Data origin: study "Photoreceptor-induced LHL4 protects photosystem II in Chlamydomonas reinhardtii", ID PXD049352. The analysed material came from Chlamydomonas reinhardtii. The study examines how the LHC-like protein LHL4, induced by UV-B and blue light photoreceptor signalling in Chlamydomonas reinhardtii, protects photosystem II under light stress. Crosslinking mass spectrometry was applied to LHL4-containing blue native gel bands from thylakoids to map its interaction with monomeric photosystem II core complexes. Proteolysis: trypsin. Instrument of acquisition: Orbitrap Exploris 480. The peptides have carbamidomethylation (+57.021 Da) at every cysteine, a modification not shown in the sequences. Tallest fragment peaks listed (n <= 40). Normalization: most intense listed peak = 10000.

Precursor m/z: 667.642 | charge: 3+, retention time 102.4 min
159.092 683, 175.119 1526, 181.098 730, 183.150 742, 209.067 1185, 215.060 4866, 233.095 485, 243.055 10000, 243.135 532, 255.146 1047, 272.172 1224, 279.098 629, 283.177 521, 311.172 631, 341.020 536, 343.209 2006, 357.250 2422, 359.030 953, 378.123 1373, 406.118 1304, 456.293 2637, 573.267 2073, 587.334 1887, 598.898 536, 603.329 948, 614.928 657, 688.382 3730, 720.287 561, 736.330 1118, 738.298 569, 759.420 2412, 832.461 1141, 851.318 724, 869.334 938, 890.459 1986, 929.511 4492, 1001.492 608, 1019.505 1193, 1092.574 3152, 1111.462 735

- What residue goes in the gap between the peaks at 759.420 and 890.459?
  For a gap of 131.039, the match is methionine (M), with residue mass 131.040.

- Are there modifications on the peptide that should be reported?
  No, nothing to report.

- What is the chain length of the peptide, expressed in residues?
  Residue count: 18.

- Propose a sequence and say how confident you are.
  YDTETGAMLEMATMLAPR
How sure: 0.99
Alternative assignments: n/a

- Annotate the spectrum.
  175.119 y1 | 255.146 y2-NH3 | 272.172 y2 | 279.098 b2 | 343.209 y3 | 456.293 y4 | 587.334 y5 | 688.382 y6 | 720.287 b7-H2O | 738.298 b7 | 759.420 y7 | 851.318 b8-H2O | 869.334 b8 | 890.459 y8 | 1001.492 y9-H2O | 1019.505 y9 | 1111.462 b10

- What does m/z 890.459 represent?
  The ion y8 accounts for m/z 890.459: the last 8 residues (MATMLAPR), charge 1+.

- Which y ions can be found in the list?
  y1, y2, y3, y4, y5, y6, y7, y8 and y9.

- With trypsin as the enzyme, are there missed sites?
  Missed cleavages: none.